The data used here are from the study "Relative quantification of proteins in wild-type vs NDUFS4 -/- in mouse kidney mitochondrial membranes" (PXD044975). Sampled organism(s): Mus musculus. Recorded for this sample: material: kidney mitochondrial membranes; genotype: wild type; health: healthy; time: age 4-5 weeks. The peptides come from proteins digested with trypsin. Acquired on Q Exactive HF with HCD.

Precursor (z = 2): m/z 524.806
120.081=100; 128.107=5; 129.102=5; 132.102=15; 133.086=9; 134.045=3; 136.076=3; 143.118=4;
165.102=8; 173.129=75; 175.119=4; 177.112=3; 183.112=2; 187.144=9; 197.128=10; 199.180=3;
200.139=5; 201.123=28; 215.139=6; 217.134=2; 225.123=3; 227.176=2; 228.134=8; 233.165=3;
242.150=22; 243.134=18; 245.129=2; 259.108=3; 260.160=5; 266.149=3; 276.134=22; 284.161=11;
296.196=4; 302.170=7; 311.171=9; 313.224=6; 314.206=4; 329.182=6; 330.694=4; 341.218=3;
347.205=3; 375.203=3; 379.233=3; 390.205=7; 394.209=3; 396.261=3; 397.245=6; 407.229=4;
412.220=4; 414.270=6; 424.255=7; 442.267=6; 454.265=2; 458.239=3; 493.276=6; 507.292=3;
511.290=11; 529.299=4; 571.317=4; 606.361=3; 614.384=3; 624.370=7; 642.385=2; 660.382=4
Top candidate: TVTLGGIFQL
Match probability: 99%
Mods: none
Chemical formula: C49H81N11O14
Calculated mass: 1047.5964 Da
Matched intensity: 74%
From protein: D-amino-acid oxidase (Dao, P18894)
Taxon: Mus musculus
Matched peaks:
  120.081 F immonium
  132.102 y1
  173.129 a2
  183.112 b2-H2O
  187.144 internal-TL-CO
  197.128 internal-TL-H2O
  201.123 b2
  215.139 internal-TL
  228.134 internal-LGG
  242.150 y2-H2O
  243.134 y2-NH3
  260.160 y2
  276.134 internal-FQ
  284.161 b3-H2O
  296.196 internal-VTL-H2O
  302.170 b3
  314.206 internal-VTL
  329.182 internal-TLGG
  341.218 internal-LGGI
  375.203 internal-GGIF
  390.205 y3-NH3
  397.245 b4-H2O
  407.229 y3
  454.265 b5-H2O
  511.290 b6-H2O
  529.299 b6
  614.384 a7
  624.370 b7-H2O
  642.385 b7